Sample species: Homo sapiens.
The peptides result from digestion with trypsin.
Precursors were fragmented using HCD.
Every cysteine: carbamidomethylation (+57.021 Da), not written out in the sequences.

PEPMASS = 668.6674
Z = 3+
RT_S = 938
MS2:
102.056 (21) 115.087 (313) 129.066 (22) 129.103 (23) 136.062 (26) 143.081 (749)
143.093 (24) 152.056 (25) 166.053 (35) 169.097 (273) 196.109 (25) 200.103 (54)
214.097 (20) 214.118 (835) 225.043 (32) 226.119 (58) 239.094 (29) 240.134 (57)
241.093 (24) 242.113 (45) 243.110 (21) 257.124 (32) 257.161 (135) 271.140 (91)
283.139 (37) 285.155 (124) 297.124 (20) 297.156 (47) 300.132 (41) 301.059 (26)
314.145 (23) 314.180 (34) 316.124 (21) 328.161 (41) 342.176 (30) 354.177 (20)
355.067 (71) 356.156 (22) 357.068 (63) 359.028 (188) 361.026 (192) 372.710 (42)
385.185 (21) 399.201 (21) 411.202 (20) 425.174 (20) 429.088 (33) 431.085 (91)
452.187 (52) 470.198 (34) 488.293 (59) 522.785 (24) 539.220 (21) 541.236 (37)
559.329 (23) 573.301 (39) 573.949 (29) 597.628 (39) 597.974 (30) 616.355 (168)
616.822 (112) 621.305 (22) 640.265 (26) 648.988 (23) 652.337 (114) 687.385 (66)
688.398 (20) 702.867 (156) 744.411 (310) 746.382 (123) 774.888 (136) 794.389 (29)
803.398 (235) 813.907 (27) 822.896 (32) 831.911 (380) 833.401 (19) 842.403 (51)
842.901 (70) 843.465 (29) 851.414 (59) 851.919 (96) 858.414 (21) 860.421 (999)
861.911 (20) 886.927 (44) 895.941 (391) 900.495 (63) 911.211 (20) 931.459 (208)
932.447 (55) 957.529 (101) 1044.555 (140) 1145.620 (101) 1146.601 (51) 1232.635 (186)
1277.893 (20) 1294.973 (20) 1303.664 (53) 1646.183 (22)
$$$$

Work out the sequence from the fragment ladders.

From precursor m/z 668.6674 and charge 3+, the neutral mass comes to 2002.980 Da.

With water plus a proton (19.018) as the starting point, the y ladder from the C-terminus reads:
y? 488.293: +469.275 = an unread stretch
y? 559.329: +71.036 = A
y? 616.355: +57.026 = G
y? 687.385: +71.030 = A
y? 744.411: +57.026 = G
y? 843.465: +99.054 = V
y? 900.495: +57.030 = G
y? 957.529: +57.034 = G
y? 1044.555: +87.026 = S
y? 1145.620: +101.065 = T
y? 1232.635: +87.015 = S
y? 1303.664: +71.029 = A
Last y ion to whole peptide (MH+): 700.32 = an unread stretch

Reading the b ions from the N-terminus, with a proton (1.007) as the start:
b2 143.081: +142.074 = perhaps A + A
b3 214.118: +71.037 = A
b4 285.155: +71.037 = A
b5 342.176: +57.021 = G
b6 399.201: +57.025 = G

Between the cleavages of b 399.201 and y 1303.664, by the precursor mass: 302.13 = an unread stretch

These steps get as far as [142.074 Da]AAGG[302.13 Da]ASTSGGVGAGA[469.275 Da], leaving the gaps open.

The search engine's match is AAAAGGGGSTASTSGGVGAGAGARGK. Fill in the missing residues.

- AA: calculated 142.074, observed 142.074
- GGST: calculated 302.123, observed 302.13
- GARGK: calculated 469.276, observed 469.275
The peptide's calculated mass is 2002.978 Da.

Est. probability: 99%
Explained peaks: 115.09 is a_2 | 129.07 is internal AG | 129.10 is y_1-H2O | 143.08 is b_2 | 196.11 is b_3-H2O | 200.10 is internal AAG | 214.12 is b_3 | 243.11 is internal AGGG | 257.12 is internal AAGG | 257.16 is a_4 | 271.14 is internal AAAG | 285.16 is b_4 | 314.18 is a_5 | 342.18 is b_5 | 372.71 is y_9²⁺ | 399.20 is b_6 | 488.29 is y_5 | 522.79 is y_13²⁺ | 559.33 is y_6 | 573.30 is y_14²⁺ | 597.63 is y_23³⁺ | 616.36 is y_7 | 616.82 is y_15²⁺ | 621.31 is y_24³⁺ | 652.34 is y_16²⁺ | 687.39 is y_8 | 702.87 is y_17²⁺ | 744.41 is y_9 | 746.38 is y_18²⁺ | 774.89 is y_19²⁺ | 794.39 is y_20-H2O²⁺ | 803.40 is y_20²⁺ | 822.90 is y_21-H2O²⁺ | 831.91 is y_21²⁺ | 843.47 is y_10 | 851.41 is y_22-H2O²⁺ | 851.92 is y_22-NH3²⁺ | 860.42 is y_22²⁺ | 886.93 is y_23-H2O²⁺ | 895.94 is y_23²⁺ | 900.50 is y_11 | 931.46 is y_24²⁺ | 957.53 is y_12 | 1044.56 is y_13 | 1145.62 is y_14 | 1232.64 is y_15 | 1303.66 is y_16